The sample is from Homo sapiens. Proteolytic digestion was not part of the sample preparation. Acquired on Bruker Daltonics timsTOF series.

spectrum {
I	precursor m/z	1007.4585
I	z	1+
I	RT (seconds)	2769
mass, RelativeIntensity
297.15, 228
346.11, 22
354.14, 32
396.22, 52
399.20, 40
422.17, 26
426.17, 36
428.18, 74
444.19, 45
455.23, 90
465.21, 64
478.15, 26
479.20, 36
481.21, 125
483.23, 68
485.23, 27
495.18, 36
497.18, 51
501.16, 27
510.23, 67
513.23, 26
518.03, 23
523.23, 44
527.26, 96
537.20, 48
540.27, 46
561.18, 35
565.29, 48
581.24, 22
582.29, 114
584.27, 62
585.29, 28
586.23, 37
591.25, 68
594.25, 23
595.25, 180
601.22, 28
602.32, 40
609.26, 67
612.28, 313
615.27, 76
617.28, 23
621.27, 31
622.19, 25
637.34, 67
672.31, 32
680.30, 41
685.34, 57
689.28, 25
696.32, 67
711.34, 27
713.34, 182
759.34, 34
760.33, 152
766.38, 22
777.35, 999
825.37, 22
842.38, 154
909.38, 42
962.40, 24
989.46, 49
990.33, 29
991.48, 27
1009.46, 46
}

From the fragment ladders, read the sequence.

Precursor m/z 1007.4585 at 1+ works out to 1006.451 Da neutral mass.

Stepping through the y ions from the C-terminus, beginning from water plus a proton (19.018):
y? 481.21: +462.19 = a stretch that the mass alone does not identify
y? 609.26: +128.05 = Q
y? 680.30: +71.04 = A
y? 777.35: +97.05 = P
What is left from the last y ion to MH+: 230.11 = a gap that may be E + T, or M + V (this step gives no order)

b series, read from the N-terminus, starting from a proton (1.007):
b? 399.20: +398.19 = a stretch that the mass alone does not identify
b? 527.26: +128.06 = Q
b? 713.34: +186.08 = W
b? 842.38: +129.04 = E
Taking water and the last b ion from MH+ leaves 147.07 = F

These steps get as far as [gap 230.11]PAQWEF, leaving the gaps open.

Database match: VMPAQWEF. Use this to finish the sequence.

230.11: VM, 230.109 by calculation
Total: 1006.458 Da calculated, 1006.451 Da from the precursor.

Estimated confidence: confident
Fragment annotation:
297.15: int. PAQ
399.20: b4+
426.17: int. QWE-H2O
444.19: int. QWE
481.21: y3+
483.23: int. PAQW
510.23: b5-NH3+
527.26: b5+
591.25: y4-H2O+
609.26: y4+
612.28: int. PAQWE
680.30: y5+
685.34: a6+
696.32: b6-NH3+
713.34: b6+
759.34: y6-H2O+
760.33: y6-NH3+
777.35: y6+
825.37: b7-NH3+
842.38: b7+
989.46: parent-H2O+